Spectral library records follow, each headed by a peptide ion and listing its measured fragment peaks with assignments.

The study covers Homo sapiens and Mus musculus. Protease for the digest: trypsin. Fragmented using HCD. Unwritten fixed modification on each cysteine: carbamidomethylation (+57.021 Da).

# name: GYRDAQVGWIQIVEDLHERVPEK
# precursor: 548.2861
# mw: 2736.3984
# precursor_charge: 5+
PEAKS
m/z=110.071 | intensity=12 | annotation=imm H; m/z=129.066 | intensity=12; m/z=129.102 | intensity=30 | annotation=y1-H2O; m/z=130.066 | intensity=12 | annotation=y2-NH3^2; m/z=130.086 | intensity=13 | annotation=y1-NH3; m/z=136.075 | intensity=16 | annotation=imm Y; m/z=147.113 | intensity=23 | annotation=y1; m/z=159.092 | intensity=44 | annotation=imm W
m/z=171.149 | intensity=11; m/z=173.128 | intensity=69; m/z=175.071 | intensity=16; m/z=199.144 | intensity=11; m/z=201.123 | intensity=47; m/z=234.144 | intensity=15; m/z=242.150 | intensity=16; m/z=244.111 | intensity=29
m/z=270.145 | intensity=17; m/z=373.210 | intensity=17 | annotation=y3; m/z=397.214 | intensity=22; m/z=453.755 | intensity=33; m/z=494.261 | intensity=42; m/z=504.290 | intensity=13 | annotation=y8^2; m/z=517.244 | intensity=14 | annotation=b9^2; m/z=546.320 | intensity=12
m/z=561.800 | intensity=13 | annotation=y9^2; m/z=562.294 | intensity=10; m/z=567.301 | intensity=13; m/z=603.256 | intensity=12; m/z=617.317 | intensity=16 | annotation=y10-H2O^2; m/z=626.318 | intensity=41 | annotation=y10^2; m/z=627.860 | intensity=12; m/z=628.358 | intensity=20
m/z=634.345 | intensity=14; m/z=663.021 | intensity=42; m/z=675.853 | intensity=55 | annotation=y11^2; m/z=680.359 | intensity=18; m/z=684.406 | intensity=12; m/z=684.905 | intensity=14; m/z=686.029 | intensity=13; m/z=691.315 | intensity=38 | annotation=b6
m/z=692.034 | intensity=54; m/z=732.398 | intensity=56 | annotation=y12^2; m/z=757.418 | intensity=11 | annotation=y6; m/z=771.416 | intensity=10; m/z=776.400 | intensity=11; m/z=787.913 | intensity=28 | annotation=y13-NH3^2; m/z=793.420 | intensity=100; m/z=796.427 | intensity=33 | annotation=y13^2
m/z=800.919 | intensity=38; m/z=847.403 | intensity=24 | annotation=b8; m/z=850.454 | intensity=25; m/z=852.968 | intensity=19 | annotation=y14^2; m/z=881.440 | intensity=13; m/z=894.475 | intensity=11 | annotation=y7; m/z=906.504 | intensity=60; m/z=950.483 | intensity=14
m/z=968.473 | intensity=26; m/z=1033.500 | intensity=20 | annotation=b9; m/z=1034.486 | intensity=12; m/z=1037.489 | intensity=18; m/z=1055.505 | intensity=23 | annotation=b18^2; m/z=1063.547 | intensity=13; m/z=1150.581 | intensity=18; m/z=1168.583 | intensity=12
Certainty: 0.99

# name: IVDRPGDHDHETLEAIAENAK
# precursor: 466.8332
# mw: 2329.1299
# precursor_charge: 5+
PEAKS
m/z=110.071 | intensity=36 | annotation=imm H; m/z=120.081 | intensity=43; m/z=129.102 | intensity=60 | annotation=y1-H2O; m/z=130.086 | intensity=16 | annotation=y1-NH3; m/z=136.075 | intensity=42; m/z=143.118 | intensity=11; m/z=147.113 | intensity=39 | annotation=y1; m/z=157.097 | intensity=57
m/z=157.133 | intensity=11; m/z=167.081 | intensity=20; m/z=173.128 | intensity=25; m/z=175.119 | intensity=28; m/z=185.092 | intensity=55; m/z=185.164 | intensity=21 | annotation=a2; m/z=187.144 | intensity=71; m/z=201.087 | intensity=12
m/z=201.123 | intensity=14 | annotation=y2-NH3; m/z=205.100 | intensity=26; m/z=213.087 | intensity=12; m/z=215.138 | intensity=16; m/z=218.150 | intensity=13 | annotation=y2; m/z=253.165 | intensity=16; m/z=276.167 | intensity=22; m/z=300.156 | intensity=23
m/z=302.097 | intensity=16; m/z=303.101 | intensity=23; m/z=314.151 | intensity=11; m/z=325.151 | intensity=27; m/z=332.192 | intensity=13 | annotation=y3; m/z=366.203 | intensity=28; m/z=373.689 | intensity=28; m/z=394.878 | intensity=11
m/z=395.203 | intensity=21; m/z=396.185 | intensity=23; m/z=417.205 | intensity=43; m/z=438.283 | intensity=40; m/z=456.741 | intensity=22; m/z=457.230 | intensity=18; m/z=458.213 | intensity=27 | annotation=b12^3; m/z=461.237 | intensity=20 | annotation=y4
m/z=462.244 | intensity=57; m/z=510.261 | intensity=18; m/z=532.272 | intensity=86 | annotation=y5; m/z=591.810 | intensity=21; m/z=599.306 | intensity=67; m/z=619.356 | intensity=13; m/z=636.292 | intensity=13 | annotation=b11^2; m/z=636.795 | intensity=13 | annotation=b11^2 13C
m/z=670.354 | intensity=19; m/z=677.810 | intensity=39 | annotation=b12-H2O^2; m/z=686.814 | intensity=38 | annotation=b12^2; m/z=697.303 | intensity=12; m/z=698.299 | intensity=26; m/z=699.294 | intensity=15; m/z=707.345 | intensity=12; m/z=731.399 | intensity=24
m/z=734.346 | intensity=17 | annotation=b13-H2O^2; m/z=743.358 | intensity=23 | annotation=b13^2; m/z=746.373 | intensity=54; m/z=801.392 | intensity=12; m/z=807.878 | intensity=44 | annotation=b14^2; m/z=833.405 | intensity=100; m/z=843.390 | intensity=22 | annotation=b15^2; m/z=1085.565 | intensity=11
Certainty: 0.99